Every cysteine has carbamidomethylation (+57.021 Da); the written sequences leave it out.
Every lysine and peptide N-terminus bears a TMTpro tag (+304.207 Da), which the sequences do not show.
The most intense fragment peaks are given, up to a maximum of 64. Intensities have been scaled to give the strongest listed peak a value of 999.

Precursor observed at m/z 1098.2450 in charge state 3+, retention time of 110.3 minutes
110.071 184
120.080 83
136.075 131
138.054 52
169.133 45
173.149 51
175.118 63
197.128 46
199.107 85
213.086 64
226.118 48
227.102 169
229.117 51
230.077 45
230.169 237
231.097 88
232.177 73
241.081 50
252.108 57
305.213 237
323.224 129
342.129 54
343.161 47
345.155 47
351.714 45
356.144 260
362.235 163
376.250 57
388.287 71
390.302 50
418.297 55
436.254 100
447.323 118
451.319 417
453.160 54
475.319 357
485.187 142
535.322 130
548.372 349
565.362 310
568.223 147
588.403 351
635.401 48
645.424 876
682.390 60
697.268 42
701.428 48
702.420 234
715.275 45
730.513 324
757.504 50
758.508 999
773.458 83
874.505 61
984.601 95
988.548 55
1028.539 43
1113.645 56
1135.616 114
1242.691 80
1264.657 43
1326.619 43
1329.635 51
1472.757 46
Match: GLLGLPEEETELDNLTEFNTAHNK (99%)
Bonds covered: 16 of 23
Protein match: Nuclear inhibitor of protein phosphatase 1 (Ppp1r8, Q8R3G1)
Species: Mus musculus
Residues the ladder does not order: P6-E7, T10-T16
Peak identities: {"110.071": "immonium H", "120.080": "immonium F", "199.107": "int. PE-CO", "213.086": "int. ET-H2O", "227.102": "int. PE", "229.117": "int. LD", "230.077": "int. DN", "231.097": "int. ET", "252.108": "int. HN", "305.213": "intact tag", "343.161": "int. LDN", "351.714": "y3^2", "356.144": "int. PEE", "362.235": "b1", "447.323": "a2", "451.319": "y1", "475.319": "b2", "485.187": "int. PEEE", "565.362": "y2", "588.403": "b3", "645.424": "b4", "702.420": "y3", "715.275": "int. PEEETE", "730.513": "a5", "758.508": "b5", "773.458": "y4", "874.505": "y5", "984.601": "b7", "988.548": "y6", "1113.645": "b8", "1135.616": "y7", "1242.691": "b9", "1264.657": "y8"}

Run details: The sample was obtained from Mus musculus. Recorded for this sample: material: chondrocytes; extract: total protein (unenriched); fraction: 11. The proteins were cleaved with trypsin. Instrument = Orbitrap Fusion Lumos.